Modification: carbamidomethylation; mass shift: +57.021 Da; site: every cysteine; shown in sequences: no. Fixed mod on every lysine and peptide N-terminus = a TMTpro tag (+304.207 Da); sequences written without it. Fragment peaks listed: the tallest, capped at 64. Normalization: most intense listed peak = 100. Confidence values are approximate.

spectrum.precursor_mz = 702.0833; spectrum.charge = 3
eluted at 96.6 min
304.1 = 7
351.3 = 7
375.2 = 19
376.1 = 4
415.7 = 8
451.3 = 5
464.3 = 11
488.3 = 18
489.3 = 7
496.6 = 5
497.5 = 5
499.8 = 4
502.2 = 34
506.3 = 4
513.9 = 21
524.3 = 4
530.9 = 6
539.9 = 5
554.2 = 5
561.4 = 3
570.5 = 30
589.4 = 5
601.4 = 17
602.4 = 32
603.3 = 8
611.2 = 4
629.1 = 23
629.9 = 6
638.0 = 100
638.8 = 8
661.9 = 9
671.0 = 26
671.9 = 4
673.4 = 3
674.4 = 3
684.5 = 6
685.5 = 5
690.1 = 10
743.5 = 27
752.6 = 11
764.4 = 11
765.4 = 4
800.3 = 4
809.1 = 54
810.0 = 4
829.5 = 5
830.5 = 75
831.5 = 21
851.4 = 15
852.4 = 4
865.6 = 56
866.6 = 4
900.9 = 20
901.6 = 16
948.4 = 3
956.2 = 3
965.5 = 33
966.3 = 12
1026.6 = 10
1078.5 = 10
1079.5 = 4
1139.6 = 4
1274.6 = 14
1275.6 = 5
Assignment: ALLVEPVINSYLLAER (confident)
Modified residues: only the fixed ones; Calculated monoisotopic mass: 2103.2264 Da; Precursor error: +0.8 ppm; Bond coverage: 12 of 15; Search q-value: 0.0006; Species: Homo sapiens; Observed mass: 2103.228 Da; Order taken from the database: A1-L2, V4-E5, E15-R16
What each peak is:
304.1,y(2)
375.2,y(3)
415.7,b(5) 2+
464.3,b(6) 2+
488.3,y(4)
489.3,b(2)
513.9,b(7) 2+
539.9,y(9) 2+
561.4,b(8)-H2O 2+
570.5,b(8) 2+
589.4,y(10) 2+
601.4,y(5)
602.4,b(3)
603.3,b(3) isotope
638.0,y(11) 2+
661.9,b(10)-H2O 2+
671.0,b(10) 2+
743.5,b(11)-H2O 2+ or y(13)-NH3 2+
752.6,b(11) 2+
764.4,y(6)
765.4,y(6) isotope
809.1,b(12) 2+
830.5,b(5)
831.5,b(5) isotope
851.4,y(7)
852.4,y(7) isotope
865.6,b(13) 2+
900.9,b(14) 2+
948.4,y(8)-NH3
965.5,y(8)
966.3,y(8) isotope
1026.6,b(7)
1078.5,y(9)
1079.5,y(9) isotope
1139.6,b(8)
1274.6,y(11)
1275.6,y(11) isotope

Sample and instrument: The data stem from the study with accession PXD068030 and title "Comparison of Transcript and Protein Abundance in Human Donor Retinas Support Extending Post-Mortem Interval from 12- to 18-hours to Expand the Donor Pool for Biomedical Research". organism=Homo sapiens. Sample conditions: material: retina (macular punch inferior to fovea); mixed in multiplex: post-mortem interval 12 h and 18 h, 7 donors; fraction: high pH fraction 31% acetonitrile. Digestion protease: trypsin. Which instrument and fragmentation? Orbitrap Eclipse and CID. The fragment scans are low resolution (about ±0.5 m/z).